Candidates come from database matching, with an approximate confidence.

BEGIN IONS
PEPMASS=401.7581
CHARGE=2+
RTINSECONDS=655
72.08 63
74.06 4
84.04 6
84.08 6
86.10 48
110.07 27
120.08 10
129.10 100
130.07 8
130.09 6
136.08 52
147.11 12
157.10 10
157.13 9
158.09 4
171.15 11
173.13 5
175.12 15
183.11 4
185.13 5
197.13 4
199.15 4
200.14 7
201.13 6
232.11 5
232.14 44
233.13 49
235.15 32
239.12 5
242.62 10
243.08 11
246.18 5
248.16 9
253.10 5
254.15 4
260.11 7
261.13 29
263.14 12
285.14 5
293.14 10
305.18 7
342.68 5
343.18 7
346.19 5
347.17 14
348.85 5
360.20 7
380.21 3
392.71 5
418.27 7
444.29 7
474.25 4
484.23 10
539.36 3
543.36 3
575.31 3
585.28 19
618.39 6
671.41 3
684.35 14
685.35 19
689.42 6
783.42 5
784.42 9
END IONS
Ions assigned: y1 +K (147.11); y2 +T (248.16); y3 +G (305.18); y4 +L (418.27); y6 +TV (618.39); y7 +A (689.42); b2 +IA (185.13); y1-H2O (129.10); y1-NH3 (130.09); y4-NH3++ (201.13); y7-H2O (671.41); a2 (157.13); Imm-V (72.08); Imm-T (74.06); Imm-K-NH3 (84.08); Imm-L/I (86.10)
Best hit: IATVLGTK
Probability correct: 99%
Also possible: n/a
Monoisotopic mass: 801.4960 Da | Precursor error: +7.0 ppm | Share of listed intensity explained: 35% | Bond coverage: 6 of 7 | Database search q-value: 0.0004 | Protein match: Casein kinase II subunit alpha' (CKA2, P19454) | Location: 256-263 | Observed mass: 801.502 Da | Order taken from the database: T3-V4

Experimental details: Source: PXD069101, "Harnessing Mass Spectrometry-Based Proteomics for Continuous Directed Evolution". Material from Saccharomyces cerevisiae was analysed. Yeast OrthoRep populations carrying the Arabidopsis methionine synthases AtMS1 or AtMS2 were continuously evolved under rising selenomethionine in methionine-free medium. Label-free untargeted proteomics compared evolved with unevolved (starter) populations of each enzyme to assess target enzyme abundance and host methionine metabolic adaptation. Sample conditions: method: nano C18 LC, Orbitrap Fusion DDA, label-free. Proteins were subjected to digestion with trypsin. Spectra were acquired by HCD fragmentation.